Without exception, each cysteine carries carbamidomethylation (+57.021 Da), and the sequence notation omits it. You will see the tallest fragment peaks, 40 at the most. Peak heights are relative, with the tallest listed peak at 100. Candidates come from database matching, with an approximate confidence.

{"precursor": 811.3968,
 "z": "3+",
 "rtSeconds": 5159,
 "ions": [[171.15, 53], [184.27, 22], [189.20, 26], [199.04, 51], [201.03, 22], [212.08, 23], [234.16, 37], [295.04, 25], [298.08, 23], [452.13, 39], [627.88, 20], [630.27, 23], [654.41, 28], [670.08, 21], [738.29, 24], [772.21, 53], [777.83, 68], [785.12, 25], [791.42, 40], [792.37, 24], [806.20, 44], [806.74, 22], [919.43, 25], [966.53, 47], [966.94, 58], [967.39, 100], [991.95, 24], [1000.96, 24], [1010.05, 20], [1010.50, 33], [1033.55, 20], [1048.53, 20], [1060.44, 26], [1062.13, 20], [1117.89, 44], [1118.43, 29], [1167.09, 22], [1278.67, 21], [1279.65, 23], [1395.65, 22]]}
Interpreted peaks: y2 234.16 | y4 452.13 | y6 654.41 | y7 791.42 | y8 919.43 | y9 1048.53 | y11 1278.67 | y17 2+ 966.94 | y18 2+ 1010.05 | y19 2+ 1060.44 | y20 2+ 1117.89 | y21 3+ 777.83 | b2 199.04 | y18-H2O 2+ 1000.96 | b3-H2O 295.04 | a2 171.15 | y7 isotope 792.37
Match: TPNTSPAELKDMVEKHSDFASK
P(correct): 99%
Error: -0.2 ppm | Species: Mus musculus | Neutral mass: 2431.169 Da

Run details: Sample origin: Mus musculus. enzyme=trypsin. Low-resolution MS/MS; allow 0.5 m/z on fragment masses.